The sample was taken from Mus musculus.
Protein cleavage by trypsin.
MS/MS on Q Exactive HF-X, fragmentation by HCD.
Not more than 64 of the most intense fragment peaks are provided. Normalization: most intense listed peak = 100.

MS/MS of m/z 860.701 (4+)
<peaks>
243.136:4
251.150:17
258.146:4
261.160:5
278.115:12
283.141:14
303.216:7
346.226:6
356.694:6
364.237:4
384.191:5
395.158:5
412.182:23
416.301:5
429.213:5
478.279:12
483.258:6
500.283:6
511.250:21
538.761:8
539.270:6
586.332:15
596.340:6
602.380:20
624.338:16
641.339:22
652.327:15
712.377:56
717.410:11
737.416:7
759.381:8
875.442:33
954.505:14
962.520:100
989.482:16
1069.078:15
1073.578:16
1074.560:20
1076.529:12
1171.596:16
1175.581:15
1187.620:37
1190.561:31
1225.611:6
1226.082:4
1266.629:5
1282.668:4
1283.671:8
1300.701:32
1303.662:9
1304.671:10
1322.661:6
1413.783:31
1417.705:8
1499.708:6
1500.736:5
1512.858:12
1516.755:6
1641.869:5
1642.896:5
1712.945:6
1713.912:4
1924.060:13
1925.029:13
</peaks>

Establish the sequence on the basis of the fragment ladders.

Neutral mass 3438.775 Da (precursor m/z 860.701, 4+).

y ladder as read from the C-terminus, with water plus a proton (19.018) as the base:
y2 303.216: +284.198 = possibly K + R (order not shown)
y3 416.301: +113.085 = L/I
y4 602.380: +186.079 = W
y5 717.410: +115.030 = D
y? 1073.578: +356.168 = a gap that this step does not resolve
y? 1187.620: +114.042 = N
y? 1300.701: +113.081 = L/I
y? 1413.783: +113.082 = L/I
y? 1512.858: +99.075 = V
y? 1712.945: +200.087 = possibly A + E (order not shown)
y? 1924.060: +211.115 = possibly N + P (order not shown)
End of the y ladder to MH+: 1515.72 = a gap that this step does not resolve

Stepping through the b ions from the N-terminus, beginning from a proton (1.007):
b2 251.150: +250.143 = possibly H + L/I (order not shown)
b3 364.237: +113.087 = L/I
b4 478.279: +114.042 = N
b5 641.339: +163.060 = Y
b6 712.377: +71.038 = A
b7 875.442: +163.065 = Y
b8 989.482: +114.040 = N
b9 1076.529: +87.047 = S
b10 1190.561: +114.032 = N
b11 1303.662: +113.101 = L/I
b12 1417.705: +114.043 = N
b13 1516.755: +99.050 = V

Result: {250.143}LNYAYNSNLNV{211.115}{200.087}VLLN{356.168}DWL{284.198}, incomplete where a mass is shown. L = Leu or Ile.

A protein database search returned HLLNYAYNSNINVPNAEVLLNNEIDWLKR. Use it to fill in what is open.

- HL: calculated 250.143, observed 250.143
- PN: calculated 211.096, observed 211.115
- AE: calculated 200.080, observed 200.087
- NEI: calculated 356.170, observed 356.168
- KR: calculated 284.196, observed 284.198
Its calculated mass is 3438.768 Da, and the precursor gives 3438.775.

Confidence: confident
Fragment assignments: 243.136 = int(EI), 251.150 = b2, 278.115 = int(NY), 283.141 = int(PNA), 303.216 = y2, 346.226 = b3-H2O, 356.694 = b6(2+), 364.237 = b3, 412.182 = int(PNAE), 416.301 = y3, 429.213 = b7-H2O(2+), 478.279 = b4, 511.250 = int(PNAEV), 538.761 = b9(2+), 602.380 = y4, 624.338 = int(PNAEVL), 641.339 = b5, 652.327 = b11(2+), 712.377 = b6, 717.410 = y5, 875.442 = b7, 962.520 = y16(2+), 989.482 = b8, 1069.078 = y18(2+), 1073.578 = y8, 1076.529 = b9, 1175.581 = b21-NH3(2+), 1187.620 = y9, 1190.561 = b10, 1282.668 = y10-H2O, 1283.671 = y10-NH3, 1300.701 = y10, 1303.662 = b11, 1304.671 = b11 iso1, 1413.783 = y11, 1417.705 = b12, 1499.708 = b13-NH3, 1512.858 = y12, 1516.755 = b13, 1641.869 = y13, 1712.945 = y14, 1924.060 = y16